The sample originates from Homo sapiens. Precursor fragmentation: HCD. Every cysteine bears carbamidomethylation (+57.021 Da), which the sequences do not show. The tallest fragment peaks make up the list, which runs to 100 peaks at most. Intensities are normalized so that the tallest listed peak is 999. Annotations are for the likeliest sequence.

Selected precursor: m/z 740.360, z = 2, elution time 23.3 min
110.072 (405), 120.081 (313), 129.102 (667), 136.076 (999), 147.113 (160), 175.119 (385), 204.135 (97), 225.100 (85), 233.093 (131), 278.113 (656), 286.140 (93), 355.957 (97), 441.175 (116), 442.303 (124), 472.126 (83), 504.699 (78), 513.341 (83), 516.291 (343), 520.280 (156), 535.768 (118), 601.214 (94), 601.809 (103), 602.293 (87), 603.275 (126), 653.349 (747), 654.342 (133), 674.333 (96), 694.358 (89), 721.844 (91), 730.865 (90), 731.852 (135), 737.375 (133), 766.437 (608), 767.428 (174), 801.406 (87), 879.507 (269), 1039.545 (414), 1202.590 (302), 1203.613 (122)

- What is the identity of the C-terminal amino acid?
  Residue: arginine (R).

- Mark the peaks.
  136.076 Imm-Y | 653.349 y5 | 278.113 b2 | 766.437 y6 | 1039.545 y8 | 110.072 Imm-H | 175.119 y1 | 516.291 y4 | 1202.590 y9 | 879.507 y7 | 520.280 y8²⁺ | 731.852 prec-NH3²⁺ | 441.175 b3 | 601.809 y9²⁺ | 601.214 b4

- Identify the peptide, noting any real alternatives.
  YNYCLIHNVQR (0.99)

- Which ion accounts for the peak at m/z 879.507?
  At m/z 879.507: y7, corresponding to the last 7 residues (LIHNVQR), charge 1+.

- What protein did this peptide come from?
  Peptidyl-prolyl cis-trans isomerase-like 4 (PPIL4, Q8WUA2), residues 37 to 47.

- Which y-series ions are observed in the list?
  y1, y4, y5, y6, y7, y8 and y9.